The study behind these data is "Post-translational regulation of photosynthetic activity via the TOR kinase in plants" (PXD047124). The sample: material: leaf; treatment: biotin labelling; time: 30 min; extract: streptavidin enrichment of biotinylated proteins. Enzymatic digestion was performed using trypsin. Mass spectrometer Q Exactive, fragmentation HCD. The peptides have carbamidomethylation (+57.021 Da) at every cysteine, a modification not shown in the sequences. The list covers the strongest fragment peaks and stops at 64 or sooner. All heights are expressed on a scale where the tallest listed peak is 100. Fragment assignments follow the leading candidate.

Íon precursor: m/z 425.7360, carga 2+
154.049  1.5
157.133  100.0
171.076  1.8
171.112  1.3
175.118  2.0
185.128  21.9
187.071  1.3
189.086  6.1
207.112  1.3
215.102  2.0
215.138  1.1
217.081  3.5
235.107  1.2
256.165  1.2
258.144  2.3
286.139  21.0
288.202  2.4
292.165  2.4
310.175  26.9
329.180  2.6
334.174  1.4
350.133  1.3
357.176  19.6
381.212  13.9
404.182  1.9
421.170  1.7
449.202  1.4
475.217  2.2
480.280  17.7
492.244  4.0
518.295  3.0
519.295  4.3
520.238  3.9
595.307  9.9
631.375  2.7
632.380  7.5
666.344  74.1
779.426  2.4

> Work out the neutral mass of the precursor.
849.457 Da. Working: subtract the proton mass 1.00728 from the m/z, then multiply by 2.

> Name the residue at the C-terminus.
Lysine (K).

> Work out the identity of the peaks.
157.133 (a2+), 171.112 (internal-VA), 185.128 (b2+), 187.071 (internal-AD), 207.112 (internal-AY-CO), 215.102 (internal-DV), 235.107 (internal-AY), 256.165 (b3+), 286.139 (internal-ADV), 292.165 (y2-H2O+), 310.175 (y2+), 334.174 (internal-VAY), 357.176 (internal-ADVA), 381.212 (y3+), 449.202 (internal-DVAY), 480.280 (y4+), 595.307 (y5+), 666.344 (y6+), 779.426 (y7+)

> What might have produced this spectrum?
{"AIADVAYK": 0.99}

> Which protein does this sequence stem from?
Glycine cleavage system P protein (LOC104243601, A0A1U7YE93, Nicotiana sylvestris), residues 475 to 482; the same sequence is also encoded elsewhere (other genes: 2).